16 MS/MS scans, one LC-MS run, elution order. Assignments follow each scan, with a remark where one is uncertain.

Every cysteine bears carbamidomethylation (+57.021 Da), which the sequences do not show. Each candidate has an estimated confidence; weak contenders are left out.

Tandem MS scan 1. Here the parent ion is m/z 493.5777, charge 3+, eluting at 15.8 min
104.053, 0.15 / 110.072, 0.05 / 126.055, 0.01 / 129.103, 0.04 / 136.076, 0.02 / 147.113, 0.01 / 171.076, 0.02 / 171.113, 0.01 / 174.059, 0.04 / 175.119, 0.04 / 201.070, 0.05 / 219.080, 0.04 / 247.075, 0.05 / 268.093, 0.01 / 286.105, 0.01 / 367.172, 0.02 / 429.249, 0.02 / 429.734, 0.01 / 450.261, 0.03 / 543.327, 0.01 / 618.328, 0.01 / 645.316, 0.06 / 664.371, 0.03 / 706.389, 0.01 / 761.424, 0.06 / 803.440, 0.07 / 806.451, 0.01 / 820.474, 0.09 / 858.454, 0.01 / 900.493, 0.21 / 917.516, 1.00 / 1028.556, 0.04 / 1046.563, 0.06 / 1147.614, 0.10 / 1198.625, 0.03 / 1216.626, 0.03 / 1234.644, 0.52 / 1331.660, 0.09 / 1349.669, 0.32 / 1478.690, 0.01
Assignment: HTQPATPTPMQNR (fairly high)
Molecular formula: C61H99N21O20S
Precursor mass error: +1.1 ppm
Share of listed intensity explained: 9%
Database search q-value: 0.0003
Order not fixed by the main ion series: H1-Q3, P4-T8, P9-N12
Marked peaks: 175.119: y_1, 645.316: y_5, 367.172: b_3, 104.053: imm(M), 110.072: imm(H)

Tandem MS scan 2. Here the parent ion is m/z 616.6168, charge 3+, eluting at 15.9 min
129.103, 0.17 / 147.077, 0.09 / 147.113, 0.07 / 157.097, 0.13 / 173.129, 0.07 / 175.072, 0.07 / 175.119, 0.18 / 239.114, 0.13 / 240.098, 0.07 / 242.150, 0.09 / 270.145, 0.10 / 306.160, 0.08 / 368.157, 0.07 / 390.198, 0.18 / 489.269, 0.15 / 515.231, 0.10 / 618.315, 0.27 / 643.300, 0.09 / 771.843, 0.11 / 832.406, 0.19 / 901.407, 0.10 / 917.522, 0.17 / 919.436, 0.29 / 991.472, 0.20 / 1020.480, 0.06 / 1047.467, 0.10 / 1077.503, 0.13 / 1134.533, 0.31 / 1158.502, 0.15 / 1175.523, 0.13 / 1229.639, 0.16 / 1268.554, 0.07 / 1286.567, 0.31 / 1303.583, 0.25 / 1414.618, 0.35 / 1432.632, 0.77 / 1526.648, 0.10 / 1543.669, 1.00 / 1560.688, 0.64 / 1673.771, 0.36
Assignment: SSLQEQQEEEEEARR (high)
Molecular formula: C72H118N24O33
Precursor mass error: -0.4 ppm
Share of listed intensity explained: 62%
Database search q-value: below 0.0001
Order not fixed by the main ion series: E8-R14
Marked peaks: 175.119: y_1, 1047.467: y_8, 1175.523: y_9, 1303.583: y_10, 1432.632: y_11, 1560.688: y_12, 1673.771: y_13, 175.072: b_2, 901.407: y_7-NH3, 515.231: y_8-H2O^2+, 1158.502: y_9-NH3, 1286.567: y_10-NH3, 643.300: y_10-H2O^2+, 1414.618: y_11-H2O, 1543.669: y_12-NH3, 771.843: y_12-H2O^2+, 270.145: b_3-H2O, 147.077: a_2, 242.150: internal LQ

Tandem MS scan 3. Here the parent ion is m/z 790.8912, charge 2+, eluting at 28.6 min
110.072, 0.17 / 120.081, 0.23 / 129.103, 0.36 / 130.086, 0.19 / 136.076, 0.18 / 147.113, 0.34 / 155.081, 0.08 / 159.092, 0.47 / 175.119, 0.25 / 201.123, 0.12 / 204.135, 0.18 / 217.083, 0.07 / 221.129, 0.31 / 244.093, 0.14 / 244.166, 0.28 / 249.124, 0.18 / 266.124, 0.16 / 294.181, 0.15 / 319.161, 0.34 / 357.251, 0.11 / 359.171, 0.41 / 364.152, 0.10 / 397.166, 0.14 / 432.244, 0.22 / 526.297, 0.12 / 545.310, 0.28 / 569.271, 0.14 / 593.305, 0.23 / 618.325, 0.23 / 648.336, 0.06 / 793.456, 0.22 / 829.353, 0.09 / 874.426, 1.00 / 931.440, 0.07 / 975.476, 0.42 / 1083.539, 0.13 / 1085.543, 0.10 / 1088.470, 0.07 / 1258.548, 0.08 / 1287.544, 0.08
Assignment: AGHMVPSDQPETALK (medium); or TFDQLTPEESKER isolated at M+1 (very low)
Marked peaks (top candidate): 147.113: y_1, 1085.543: y_10, 266.124: b_3, 397.166: b_4, 129.103: y_1-H2O, 130.086: y_1-NH3, 110.072: imm(H)

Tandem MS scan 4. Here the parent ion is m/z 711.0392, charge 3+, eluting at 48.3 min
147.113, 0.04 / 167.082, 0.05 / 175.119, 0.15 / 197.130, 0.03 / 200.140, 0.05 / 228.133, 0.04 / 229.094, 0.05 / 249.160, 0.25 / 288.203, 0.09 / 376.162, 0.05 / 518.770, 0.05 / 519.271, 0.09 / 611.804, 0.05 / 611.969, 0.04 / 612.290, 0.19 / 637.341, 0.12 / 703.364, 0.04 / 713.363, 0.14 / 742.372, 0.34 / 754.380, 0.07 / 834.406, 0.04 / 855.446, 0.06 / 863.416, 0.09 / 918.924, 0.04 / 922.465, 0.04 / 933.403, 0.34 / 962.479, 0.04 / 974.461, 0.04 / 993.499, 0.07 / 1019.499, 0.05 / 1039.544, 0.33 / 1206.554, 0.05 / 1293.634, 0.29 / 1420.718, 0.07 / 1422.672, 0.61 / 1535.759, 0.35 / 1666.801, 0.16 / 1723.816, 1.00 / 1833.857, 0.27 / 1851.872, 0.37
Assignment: DKPQADVPAAVPSLPAGSGPEK (fairly high)
Molecular formula: C93H151N25O32
Precursor mass error: +0.0 ppm
Share of listed intensity explained: 16%
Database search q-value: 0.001
Protein's organism: Ovis aries
Order not fixed by the main ion series: D1-V7, P8-A9, P12-S13, P15-E21
Marked peaks: 147.113: y_1, 742.372: y_8, 855.446: y_9, 1039.544: y_11, 754.380: b_7, 922.465: b_9, 993.499: b_10, 834.406: b_8-NH3
Further peaks fit a co-eluting peptide: YLQGMLEAGEGGERPGPGGPR [z=3] - 175.119: y_1, 637.341: y_7, 1293.634: y_14, 1422.672: y_15, 1535.759: y_16, 1666.801: y_17, 1723.816: y_18, 1851.872: y_19

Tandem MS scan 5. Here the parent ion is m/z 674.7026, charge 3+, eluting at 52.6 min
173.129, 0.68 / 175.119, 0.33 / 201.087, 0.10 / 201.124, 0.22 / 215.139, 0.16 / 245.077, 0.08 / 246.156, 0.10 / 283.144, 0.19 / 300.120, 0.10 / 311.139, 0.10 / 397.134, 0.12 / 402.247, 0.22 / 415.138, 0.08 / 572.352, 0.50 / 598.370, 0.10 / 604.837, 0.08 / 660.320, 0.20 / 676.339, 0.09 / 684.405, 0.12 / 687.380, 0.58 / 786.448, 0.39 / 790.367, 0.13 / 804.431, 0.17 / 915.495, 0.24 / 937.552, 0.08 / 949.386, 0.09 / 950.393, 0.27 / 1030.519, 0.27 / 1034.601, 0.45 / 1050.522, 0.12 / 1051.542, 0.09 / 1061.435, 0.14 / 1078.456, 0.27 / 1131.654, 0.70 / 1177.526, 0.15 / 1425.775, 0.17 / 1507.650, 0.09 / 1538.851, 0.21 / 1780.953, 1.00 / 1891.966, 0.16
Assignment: IQNQLMSRPENIPVINR (fairly high)
Molecular formula: C86H148N28O26S
Precursor mass error: +1.0 ppm
Share of listed intensity explained: 25%
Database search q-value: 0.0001
Protein's organism: Ovis aries
Order not fixed by the main ion series: I1-Q2, N3-Q4, M6-I12, P13-V14, I15-N16
Marked peaks: 175.119: y_1, 402.247: y_3, 598.370: y_5, 1425.775: y_12, 1538.851: y_13, 1780.953: y_15, 1051.542: b_9-NH3, 915.495: b_16-H2O^2+

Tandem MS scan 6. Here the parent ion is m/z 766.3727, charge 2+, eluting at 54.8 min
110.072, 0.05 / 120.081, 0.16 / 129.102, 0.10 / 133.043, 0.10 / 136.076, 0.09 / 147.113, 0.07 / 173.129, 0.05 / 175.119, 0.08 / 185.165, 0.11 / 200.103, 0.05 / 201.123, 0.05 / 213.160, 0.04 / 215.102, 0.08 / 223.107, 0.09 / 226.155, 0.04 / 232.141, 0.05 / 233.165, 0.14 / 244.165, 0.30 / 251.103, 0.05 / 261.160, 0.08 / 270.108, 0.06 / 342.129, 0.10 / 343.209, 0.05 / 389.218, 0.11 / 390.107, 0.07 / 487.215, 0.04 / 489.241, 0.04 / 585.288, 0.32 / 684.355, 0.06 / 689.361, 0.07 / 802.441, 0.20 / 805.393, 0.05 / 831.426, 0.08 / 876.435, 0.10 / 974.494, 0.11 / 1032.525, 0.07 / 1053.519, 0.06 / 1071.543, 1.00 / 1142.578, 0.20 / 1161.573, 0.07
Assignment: VLCGGDVFVPEDPK (fairly high)
Molecular formula: C68H106N16O22S
Precursor mass error: -5.2 ppm
Share of listed intensity explained: 33%
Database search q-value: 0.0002
Order not fixed by the main ion series: V1-L2, C3-V7, P10-D12
Marked peaks: 147.113: y_1, 244.165: y_2, 585.288: y_5, 684.355: y_6, 831.426: y_7, 213.160: b_2, 129.102: y_1-H2O, 226.155: y_2-H2O, 185.165: a_2, 342.129: internal PED, 390.107: internal CGGD, 120.081: imm(F), 133.043: imm(C(cam))
Further peaks fit a co-eluting peptide: GWEEGVAQMSVGQR [z=2] - 175.119: y_1, 805.393: y_7, 876.435: y_8, 1032.525: y_10, 1161.573: y_11

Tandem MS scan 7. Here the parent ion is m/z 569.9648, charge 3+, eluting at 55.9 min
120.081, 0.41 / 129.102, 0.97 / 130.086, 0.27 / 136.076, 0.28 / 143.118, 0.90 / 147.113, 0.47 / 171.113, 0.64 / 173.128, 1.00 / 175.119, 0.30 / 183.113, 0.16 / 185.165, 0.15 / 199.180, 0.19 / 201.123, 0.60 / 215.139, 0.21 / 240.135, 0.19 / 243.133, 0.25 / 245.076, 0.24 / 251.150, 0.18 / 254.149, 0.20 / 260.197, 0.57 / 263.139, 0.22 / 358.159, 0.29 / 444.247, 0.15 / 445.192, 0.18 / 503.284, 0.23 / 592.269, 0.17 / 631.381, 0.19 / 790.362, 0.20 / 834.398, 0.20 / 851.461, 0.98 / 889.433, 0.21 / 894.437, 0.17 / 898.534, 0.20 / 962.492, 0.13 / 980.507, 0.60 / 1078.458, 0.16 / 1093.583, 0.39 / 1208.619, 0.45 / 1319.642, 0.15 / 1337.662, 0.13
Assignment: VASLEDLEGYKQDLK (high)
Molecular formula: C75H122N18O27
Precursor mass error: -0.1 ppm
Share of listed intensity explained: 77%
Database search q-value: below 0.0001
Order not fixed by the main ion series: V1-A2, S3-L4, G9-Y10, Q12-D13
Marked peaks: 147.113: y_1, 260.197: y_2, 503.284: y_4, 631.381: y_5, 851.461: y_7, 980.507: y_8, 1093.583: y_9, 1208.619: y_10, 1337.662: y_11, 171.113: b_2, 129.102: y_1-H2O, 130.086: y_1-NH3, 962.492: y_8-H2O, 1319.642: y_11-H2O, 240.135: b_3-H2O, 143.118: a_2, 173.128: internal SL-CO, 183.113: internal SL-H2O, 201.123: internal SL, 215.139: internal LE-CO, 243.133: internal LE, 245.076: internal ED, 358.159: internal LED, 445.192: internal SLED, 136.076: imm(Y)

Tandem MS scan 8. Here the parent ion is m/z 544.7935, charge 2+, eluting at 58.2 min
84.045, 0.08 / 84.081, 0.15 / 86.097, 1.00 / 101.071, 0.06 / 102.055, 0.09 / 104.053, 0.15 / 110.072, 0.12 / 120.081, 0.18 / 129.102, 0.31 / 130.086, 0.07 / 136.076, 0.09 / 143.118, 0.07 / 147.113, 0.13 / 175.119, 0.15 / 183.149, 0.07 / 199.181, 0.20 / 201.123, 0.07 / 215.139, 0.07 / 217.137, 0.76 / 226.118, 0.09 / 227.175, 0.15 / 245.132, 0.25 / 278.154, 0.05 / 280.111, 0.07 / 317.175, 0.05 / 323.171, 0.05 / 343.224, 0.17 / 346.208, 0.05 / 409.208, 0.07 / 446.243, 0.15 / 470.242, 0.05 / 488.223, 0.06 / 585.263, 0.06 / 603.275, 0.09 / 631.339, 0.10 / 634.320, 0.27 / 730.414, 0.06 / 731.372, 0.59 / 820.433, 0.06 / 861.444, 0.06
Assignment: MILPPQFDK (high)
Molecular formula: C51H81N11O13S
Precursor mass error: -1.1 ppm
Share of listed intensity explained: 73%
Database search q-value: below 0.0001
Order not fixed by the main ion series: M1-I2, P5-Q6, F7-D8
Marked peaks: 147.113: y_1, 409.208: y_3, 634.320: y_5, 731.372: y_6, 245.132: b_2, 129.102: y_1-H2O, 130.086: y_1-NH3, 217.137: a_2, 199.181: internal IL-CO, 226.118: internal PQ, 227.175: internal IL, 323.171: internal PPQ, 470.242: internal PPQF, 585.263: internal PPQFD, 84.045: imm(Q-NH3), 84.081: imm(K-NH3), 86.097: imm(L/I), 101.071: imm(Q), 104.053: imm(M), 120.081: imm(F)

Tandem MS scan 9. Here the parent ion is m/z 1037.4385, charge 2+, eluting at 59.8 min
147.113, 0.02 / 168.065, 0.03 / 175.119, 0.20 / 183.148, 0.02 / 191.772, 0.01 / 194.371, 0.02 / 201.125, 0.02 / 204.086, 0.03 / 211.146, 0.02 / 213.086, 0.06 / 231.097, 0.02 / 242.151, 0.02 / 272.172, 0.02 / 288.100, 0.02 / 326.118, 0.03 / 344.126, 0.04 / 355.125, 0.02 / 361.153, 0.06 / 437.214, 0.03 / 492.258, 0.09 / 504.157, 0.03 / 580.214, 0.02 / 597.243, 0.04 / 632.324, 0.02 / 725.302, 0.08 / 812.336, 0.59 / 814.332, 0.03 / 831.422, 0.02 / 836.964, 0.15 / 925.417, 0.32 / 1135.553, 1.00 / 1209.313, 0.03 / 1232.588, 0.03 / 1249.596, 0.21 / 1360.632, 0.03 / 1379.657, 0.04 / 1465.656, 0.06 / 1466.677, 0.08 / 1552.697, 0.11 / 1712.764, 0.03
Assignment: ETMCSSENPILSQCFDR (high)
Molecular formula: C83H132N24O32S3
Precursor mass error: +1.1 ppm
Share of listed intensity explained: 77%
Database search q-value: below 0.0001
Order not fixed by the main ion series: E1-T2, M3-C4, S5-E7, P9-I10, F15-D16
Marked peaks: 175.119: y_1, 437.214: y_3, 597.243: y_4, 725.302: y_5, 812.336: y_6, 925.417: y_7, 1135.553: y_9, 1249.596: y_10, 1552.697: y_13, 231.097: b_2, 580.214: y_4-NH3, 1360.632: y_11-H2O, 213.086: b_2-H2O, 344.126: b_3-H2O, 504.157: b_4-H2O, 183.148: internal PI-CO, 201.125: internal LS, 211.146: internal PI

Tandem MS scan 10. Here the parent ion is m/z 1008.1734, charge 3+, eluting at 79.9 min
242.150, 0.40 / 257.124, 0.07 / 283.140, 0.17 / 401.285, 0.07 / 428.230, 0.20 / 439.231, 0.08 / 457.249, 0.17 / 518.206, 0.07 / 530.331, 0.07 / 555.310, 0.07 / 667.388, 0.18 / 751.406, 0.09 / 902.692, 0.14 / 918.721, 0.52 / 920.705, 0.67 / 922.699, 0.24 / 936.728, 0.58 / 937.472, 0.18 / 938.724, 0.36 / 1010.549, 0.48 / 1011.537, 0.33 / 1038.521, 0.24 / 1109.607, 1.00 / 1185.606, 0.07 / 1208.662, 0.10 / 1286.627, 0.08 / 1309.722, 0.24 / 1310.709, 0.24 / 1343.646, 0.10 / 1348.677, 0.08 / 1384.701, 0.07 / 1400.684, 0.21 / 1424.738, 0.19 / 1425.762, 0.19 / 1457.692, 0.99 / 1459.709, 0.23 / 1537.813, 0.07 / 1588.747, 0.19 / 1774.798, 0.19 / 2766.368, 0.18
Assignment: GAGAPGQQGQTFQQELDTVVNTQHEILR (fairly high)
Molecular formula: C128H204N40O45
Precursor mass error: +2.6 ppm
Share of listed intensity explained: 29%
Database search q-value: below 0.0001
Protein's organism: Ovis aries
Order not fixed by the main ion series: G1-A4, P5-E15, N21-Q23, I26-R28
Marked peaks: 401.285: y_3, 530.331: y_4, 667.388: y_5, 1010.549: y_8, 1109.607: y_9, 555.310: y_9^2+, 1208.662: y_10, 1309.722: y_11, 1424.738: y_12, 1537.813: y_13, 2766.368: y_24, 257.124: b_4, 283.140: internal PGQ

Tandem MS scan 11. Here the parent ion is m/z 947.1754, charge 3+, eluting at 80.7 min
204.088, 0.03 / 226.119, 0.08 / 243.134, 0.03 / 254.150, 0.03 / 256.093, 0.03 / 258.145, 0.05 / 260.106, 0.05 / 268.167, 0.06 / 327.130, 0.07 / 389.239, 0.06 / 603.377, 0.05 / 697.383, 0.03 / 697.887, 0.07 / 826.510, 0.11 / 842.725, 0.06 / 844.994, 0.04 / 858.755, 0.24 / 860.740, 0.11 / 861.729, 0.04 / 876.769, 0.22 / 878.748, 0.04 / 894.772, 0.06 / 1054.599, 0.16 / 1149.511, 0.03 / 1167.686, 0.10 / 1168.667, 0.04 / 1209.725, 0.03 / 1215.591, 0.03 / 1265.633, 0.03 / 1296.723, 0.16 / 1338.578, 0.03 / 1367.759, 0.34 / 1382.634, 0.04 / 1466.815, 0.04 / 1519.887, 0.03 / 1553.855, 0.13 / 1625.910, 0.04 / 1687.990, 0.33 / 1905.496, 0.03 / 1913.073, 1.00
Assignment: GESALESGPVPGAPAGGPVHAVTVVTLLEK (low)
Marked peaks: 389.239: y_3, 603.377: y_5, 1209.725: y_11, 1519.887: y_15, 1687.990: y_17, 1913.073: y_20, 258.145: y_2-H2O, 256.093: b_3-H2O, 327.130: b_4-H2O, 226.119: internal PGA, 254.150: internal GPV
Further peaks fit a co-eluting peptide: GPIASVAELNNPQSILLR [z=2] - 268.167: b_3, 1054.599: y_9, 1167.686: y_10, 1296.723: y_11

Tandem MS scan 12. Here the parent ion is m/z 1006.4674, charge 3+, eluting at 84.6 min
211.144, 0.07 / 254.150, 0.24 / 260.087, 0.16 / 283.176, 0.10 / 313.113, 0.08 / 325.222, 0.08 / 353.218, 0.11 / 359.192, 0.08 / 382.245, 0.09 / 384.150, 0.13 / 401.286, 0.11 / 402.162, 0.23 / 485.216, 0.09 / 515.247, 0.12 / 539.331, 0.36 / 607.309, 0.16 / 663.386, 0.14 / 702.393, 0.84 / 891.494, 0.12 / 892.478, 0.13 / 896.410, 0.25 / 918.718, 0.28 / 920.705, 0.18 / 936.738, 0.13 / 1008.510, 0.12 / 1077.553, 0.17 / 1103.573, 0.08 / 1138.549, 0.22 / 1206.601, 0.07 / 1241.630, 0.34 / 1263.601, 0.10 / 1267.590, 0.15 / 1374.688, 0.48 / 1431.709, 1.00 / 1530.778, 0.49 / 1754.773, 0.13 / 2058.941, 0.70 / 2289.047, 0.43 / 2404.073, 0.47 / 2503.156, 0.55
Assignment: SGDAAIVDMVP[+15.9949]GKSM[+15.9949]CVESFSDYPPLGR (medium); or SGDAAIVDM[+15.9949]VPGKSM[+15.9949]CVESFSDYPPLGR (very low)
Protein's organism: Ovis aries
Marked peaks (top candidate): 539.331: y_5, 702.393: y_6, 1138.549: y_10, 1267.590: y_11, 2058.941: y_18, 2289.047: y_20, 2404.073: y_21, 2503.156: y_22, 260.087: b_3, 402.162: b_5, 515.247: b_6, 313.113: b_4-H2O, 384.150: b_5-H2O, 211.144: internal PL

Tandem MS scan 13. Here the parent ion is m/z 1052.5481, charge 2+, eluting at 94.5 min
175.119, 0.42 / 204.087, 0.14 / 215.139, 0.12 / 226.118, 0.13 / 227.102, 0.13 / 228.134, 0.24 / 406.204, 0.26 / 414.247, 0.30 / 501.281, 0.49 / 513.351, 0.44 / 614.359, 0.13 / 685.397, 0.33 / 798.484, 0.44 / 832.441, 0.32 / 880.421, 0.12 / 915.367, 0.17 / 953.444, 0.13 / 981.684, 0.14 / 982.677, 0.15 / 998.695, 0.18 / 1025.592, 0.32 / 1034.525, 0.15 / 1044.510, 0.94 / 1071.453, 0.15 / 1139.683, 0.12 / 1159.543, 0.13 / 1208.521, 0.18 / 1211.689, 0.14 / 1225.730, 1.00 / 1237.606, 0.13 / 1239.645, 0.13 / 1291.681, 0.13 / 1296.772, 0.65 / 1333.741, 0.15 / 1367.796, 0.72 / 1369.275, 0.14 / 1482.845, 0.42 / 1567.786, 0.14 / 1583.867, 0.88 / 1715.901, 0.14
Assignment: GFGGAMTDAASLNILALSPAAR (high)
Molecular formula: C91H150N26O29S
Precursor mass error: +1.6 ppm
Share of listed intensity explained: 55%
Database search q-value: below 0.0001
Order not fixed by the main ion series: G1-M6, S11-L12, N13-I14, P19-A21
Marked peaks: 175.119: y_1, 414.247: y_4, 501.281: y_5, 614.359: y_6, 685.397: y_7, 798.484: y_8, 1025.592: y_10, 1225.730: y_12, 1296.772: y_13, 1367.796: y_14, 1482.845: y_15, 1583.867: y_16, 228.134: internal LN

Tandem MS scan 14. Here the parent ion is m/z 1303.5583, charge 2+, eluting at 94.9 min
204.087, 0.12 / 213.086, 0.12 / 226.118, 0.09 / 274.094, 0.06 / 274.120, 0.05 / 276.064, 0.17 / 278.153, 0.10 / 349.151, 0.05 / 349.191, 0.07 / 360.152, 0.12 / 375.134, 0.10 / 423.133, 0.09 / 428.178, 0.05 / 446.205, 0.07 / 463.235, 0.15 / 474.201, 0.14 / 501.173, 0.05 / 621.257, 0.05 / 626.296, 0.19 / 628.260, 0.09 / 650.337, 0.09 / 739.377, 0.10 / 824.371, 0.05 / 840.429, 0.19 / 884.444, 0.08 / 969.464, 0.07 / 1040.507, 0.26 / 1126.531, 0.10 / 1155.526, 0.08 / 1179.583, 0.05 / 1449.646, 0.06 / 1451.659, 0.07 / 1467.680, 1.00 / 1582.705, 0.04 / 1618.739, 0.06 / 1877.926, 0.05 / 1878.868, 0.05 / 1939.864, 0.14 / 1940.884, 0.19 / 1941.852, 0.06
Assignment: GSVCDFPDFNPSQDAETLYNAMK (high)
Molecular formula: C112H164N28O40S2
Precursor mass error: -3.1 ppm
Share of listed intensity explained: 72%
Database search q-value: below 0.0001
Order not fixed by the main ion series: G1-F6, P7-N10, P11-Q13, M22-K23
Marked peaks: 278.153: y_2, 349.191: y_3, 463.235: y_4, 626.296: y_5, 739.377: y_6, 840.429: y_7, 969.464: y_8, 1040.507: y_9, 1155.526: y_10, 1467.680: y_13, 1940.884: y_17, 446.205: y_4-NH3, 226.118: b_3-H2O, 501.173: b_5-H2O, 213.086: internal PD, 276.064: internal CD, 349.151: internal YNA, 375.134: internal VCD, 423.133: internal CDF, 428.178: internal PSQD, 474.201: internal PDFN, 628.260: internal PSQDAE

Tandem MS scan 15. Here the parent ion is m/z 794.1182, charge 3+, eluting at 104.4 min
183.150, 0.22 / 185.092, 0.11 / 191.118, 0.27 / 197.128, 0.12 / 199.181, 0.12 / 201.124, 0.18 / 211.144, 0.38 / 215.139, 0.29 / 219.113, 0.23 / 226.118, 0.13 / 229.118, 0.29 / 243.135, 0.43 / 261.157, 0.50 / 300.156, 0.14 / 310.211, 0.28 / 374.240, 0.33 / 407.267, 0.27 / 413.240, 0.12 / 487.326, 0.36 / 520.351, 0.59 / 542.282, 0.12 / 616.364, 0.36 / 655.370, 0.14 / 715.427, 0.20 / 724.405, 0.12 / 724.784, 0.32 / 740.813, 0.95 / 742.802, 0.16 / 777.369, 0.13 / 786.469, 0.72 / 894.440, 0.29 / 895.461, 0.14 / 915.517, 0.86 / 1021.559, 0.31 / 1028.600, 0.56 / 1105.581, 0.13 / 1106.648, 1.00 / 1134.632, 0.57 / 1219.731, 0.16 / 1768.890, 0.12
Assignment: FAPPLVIKEDEILEAVEIINK (fairly high)
Molecular formula: C111H182N24O33
Precursor mass error: +1.1 ppm
Share of listed intensity explained: 46%
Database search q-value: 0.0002
Order not fixed by the main ion series: F1-A2, P3-I12, N20-K21
Marked peaks: 261.157: y_2, 374.240: y_3, 487.326: y_4, 616.364: y_5, 715.427: y_6, 786.469: y_7, 915.517: y_8, 1028.600: y_9, 219.113: b_2, 724.405: b_13-H2O^2+, 191.118: a_2, 300.156: internal EAV, 310.211: internal PLV, 407.267: internal PPLV, 413.240: internal LEAV, 520.351: internal PPLVI

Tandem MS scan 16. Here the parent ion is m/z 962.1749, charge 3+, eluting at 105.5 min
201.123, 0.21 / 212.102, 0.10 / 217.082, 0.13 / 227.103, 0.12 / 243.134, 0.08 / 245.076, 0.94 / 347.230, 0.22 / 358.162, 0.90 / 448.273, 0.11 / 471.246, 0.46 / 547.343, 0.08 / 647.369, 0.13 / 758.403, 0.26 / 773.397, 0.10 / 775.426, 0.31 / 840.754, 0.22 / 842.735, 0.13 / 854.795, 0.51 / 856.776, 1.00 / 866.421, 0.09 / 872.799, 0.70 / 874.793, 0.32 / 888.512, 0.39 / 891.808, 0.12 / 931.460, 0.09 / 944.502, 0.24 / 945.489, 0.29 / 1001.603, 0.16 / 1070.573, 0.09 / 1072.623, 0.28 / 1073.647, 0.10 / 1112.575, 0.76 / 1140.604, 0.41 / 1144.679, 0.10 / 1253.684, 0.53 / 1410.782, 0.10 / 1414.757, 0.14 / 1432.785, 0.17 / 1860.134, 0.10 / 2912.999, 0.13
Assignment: DELILEGNDIELVSNSAALIQQATTVK (fairly high)
Molecular formula: C124H210N32O46
Precursor mass error: -1.7 ppm
Share of listed intensity explained: 40%
Order not fixed by the main ion series: D1-E2, L5-A17, Q22-A23, T25-K27
Marked peaks: 347.230: y_3, 448.273: y_4, 647.369: y_6, 775.426: y_7, 888.512: y_8, 1001.603: y_9, 1072.623: y_10, 245.076: b_2, 358.162: b_3, 471.246: b_4, 758.403: y_7-NH3, 1414.757: y_14-NH3, 866.421: b_8-H2O, 217.082: a_2

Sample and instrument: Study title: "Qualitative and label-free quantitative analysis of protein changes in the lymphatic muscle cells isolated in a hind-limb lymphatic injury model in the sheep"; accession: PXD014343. The biological source of the sample is Ovis aries. Experimental condition: material: primary lymphatic muscle cells (cultured); medium: DMEM high glucose with 10% fetal bovine serum; pooling: cells pooled from three sheep by leg of origin. The enzyme used for digestion was trypsin. The instrument was Q Exactive.